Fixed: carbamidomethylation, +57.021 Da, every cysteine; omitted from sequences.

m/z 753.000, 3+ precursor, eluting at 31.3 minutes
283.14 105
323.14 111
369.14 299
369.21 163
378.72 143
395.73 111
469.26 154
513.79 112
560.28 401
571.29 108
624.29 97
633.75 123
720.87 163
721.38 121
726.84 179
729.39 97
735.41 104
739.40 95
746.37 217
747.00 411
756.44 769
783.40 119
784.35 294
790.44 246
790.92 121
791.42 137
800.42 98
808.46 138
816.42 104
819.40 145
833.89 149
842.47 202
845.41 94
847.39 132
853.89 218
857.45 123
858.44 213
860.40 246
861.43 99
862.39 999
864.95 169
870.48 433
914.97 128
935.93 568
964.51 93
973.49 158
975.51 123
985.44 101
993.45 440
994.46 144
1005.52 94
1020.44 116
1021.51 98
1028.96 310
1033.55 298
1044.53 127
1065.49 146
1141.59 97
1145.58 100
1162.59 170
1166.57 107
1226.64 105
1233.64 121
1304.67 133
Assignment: EAADFGVDVSSPAINWPNAMK with a calcium ion in place of two protons (+37.947 Da) (unlocalised) - 90%
Peak identities: 283.14 [internal-PNA], 369.14 [b4-H2O], 369.21 [internal-SPAI], 560.28 [y5], 571.29 [y10^2], 746.37 [y6], 747.00 [precursor-H2O^3], 784.35 [y14^2], 833.89 [y15^2], 853.89 [y16-NH3^2], 860.40 [y7], 862.39 [y16^2], 935.93 [y17^2], 973.49 [y8], 993.45 [y18^2], 1020.44 [y19-NH3^2], 1028.96 [y19^2], 1044.53 [y9], 1141.59 [y10]

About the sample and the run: Sample organism: Myxococcus xanthus. Sample conditions: material: cells; treatment: biotin 100 µM and cephalexin 35 µg/ml; time: 4 h; medium: 1% CTT liquid medium; extract: streptavidin enrichment of biotinylated proteins, on-bead tryptic digest. Digestion: trypsin. Precursors were fragmented using HCD; instrument: Orbitrap Exploris 480.